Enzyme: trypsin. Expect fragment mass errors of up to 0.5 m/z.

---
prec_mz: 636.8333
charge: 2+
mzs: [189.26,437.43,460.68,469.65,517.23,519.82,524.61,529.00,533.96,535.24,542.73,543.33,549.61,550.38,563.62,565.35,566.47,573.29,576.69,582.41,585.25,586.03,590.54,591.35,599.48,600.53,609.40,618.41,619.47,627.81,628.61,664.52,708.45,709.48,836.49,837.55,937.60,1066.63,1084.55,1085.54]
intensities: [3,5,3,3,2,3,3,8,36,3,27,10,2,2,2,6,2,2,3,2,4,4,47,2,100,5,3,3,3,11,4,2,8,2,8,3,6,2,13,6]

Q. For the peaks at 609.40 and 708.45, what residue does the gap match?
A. Peak-to-peak difference 99.05; matches valine (V), residue mass 99.07.

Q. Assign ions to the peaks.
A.
* 437.43 = y4+
* 529.00 = y10++
* 533.96 = b10-H2O++
* 542.73 = b10++
* 565.35 = y5+
* 566.47 = y5+ 13C
* 590.54 = b11-H2O++
* 599.48 = b11++
* 609.40 = b6+
* 627.81 = precursor-H2O++
* 708.45 = b7+
* 709.48 = b7+ 13C
* 836.49 = b8+
* 837.55 = b8+ 13C
* 937.60 = b9+
* 1066.63 = b10-H2O+
* 1084.55 = b10+
* 1085.54 = b10+ 13C

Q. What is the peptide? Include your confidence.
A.
* DTLHAAVQTFLG (confident, 99%)

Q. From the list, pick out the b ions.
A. b6, b7, b8, b9, b10 and b11.

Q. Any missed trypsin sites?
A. No.